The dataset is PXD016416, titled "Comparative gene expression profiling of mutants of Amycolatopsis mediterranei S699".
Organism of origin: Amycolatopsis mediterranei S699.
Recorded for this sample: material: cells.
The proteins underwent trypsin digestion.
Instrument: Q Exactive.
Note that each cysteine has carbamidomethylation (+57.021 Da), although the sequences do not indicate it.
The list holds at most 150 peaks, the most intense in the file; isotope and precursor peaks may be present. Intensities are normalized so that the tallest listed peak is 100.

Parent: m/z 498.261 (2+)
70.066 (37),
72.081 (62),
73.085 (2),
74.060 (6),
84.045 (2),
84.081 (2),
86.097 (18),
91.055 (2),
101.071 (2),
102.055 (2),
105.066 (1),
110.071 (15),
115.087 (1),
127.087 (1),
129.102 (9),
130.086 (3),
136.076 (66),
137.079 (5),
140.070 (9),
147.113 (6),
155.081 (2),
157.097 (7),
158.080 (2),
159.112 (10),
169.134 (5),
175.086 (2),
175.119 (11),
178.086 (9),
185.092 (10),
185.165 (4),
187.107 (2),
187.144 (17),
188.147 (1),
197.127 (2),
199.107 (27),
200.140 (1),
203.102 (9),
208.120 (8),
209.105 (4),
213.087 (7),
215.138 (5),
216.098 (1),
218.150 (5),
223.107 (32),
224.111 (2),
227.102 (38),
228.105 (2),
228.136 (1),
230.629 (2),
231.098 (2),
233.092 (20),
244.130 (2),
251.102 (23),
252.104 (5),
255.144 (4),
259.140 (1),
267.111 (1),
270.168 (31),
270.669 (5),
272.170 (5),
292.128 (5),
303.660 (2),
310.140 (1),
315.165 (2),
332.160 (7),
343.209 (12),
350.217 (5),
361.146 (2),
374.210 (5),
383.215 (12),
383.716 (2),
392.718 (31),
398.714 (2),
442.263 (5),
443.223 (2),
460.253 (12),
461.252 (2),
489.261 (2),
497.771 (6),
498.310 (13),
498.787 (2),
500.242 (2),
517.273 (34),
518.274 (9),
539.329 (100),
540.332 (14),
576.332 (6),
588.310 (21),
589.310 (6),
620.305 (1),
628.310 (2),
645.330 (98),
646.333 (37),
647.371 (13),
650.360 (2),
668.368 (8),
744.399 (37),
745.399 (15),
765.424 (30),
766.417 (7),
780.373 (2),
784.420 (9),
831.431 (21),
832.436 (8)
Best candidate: ETPEPVAPR
Reliability: 0.99
Theoretical neutral mass: 994.5084 Da; Cleavages seen: 6 of 8; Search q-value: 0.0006; Source protein: histidine kinase (RAM_26850, A0A9R0P062); Residues: 343-351; Species: Amycolatopsis mediterranei; Neutral mass: 994.507 Da; Residues the ladder does not order: E1-T2, P5-V6
Peak labels: y1+ +R = 175.119; y2+ +P = 272.170; y3+ +A = 343.209; y5+ +PV = 539.329; y5++ = 270.168; y6+ +E = 668.368; y7+ +P = 765.424; y7++ = 383.215; b2+ +ET = 231.098; y2-NH3+ = 255.144; y6-H2O+ = 650.360; y7-H2O++ = 374.210; b2-H2O+ = 213.087; b3-H2O+ = 310.140; a1+ = 102.055; a2+ = 203.102; prec-H2O++ = 489.261; P immonium = 70.066; V immonium = 72.081; T immonium = 74.060; E-H2O immonium = 84.045; V immonium 13C = 73.085; y5++ 13C = 270.669; y7++ 13C = 383.716; y5+ 13C = 540.332
Likely co-fragmented peptide: YSVGAGPSTR/2 at m/z 497.75, with b2+ = 251.102; y4+ = 460.253; y5+ = 517.273; y6+ = 588.310; y7+ = 645.330; y8+ = 744.399; y9+ = 831.431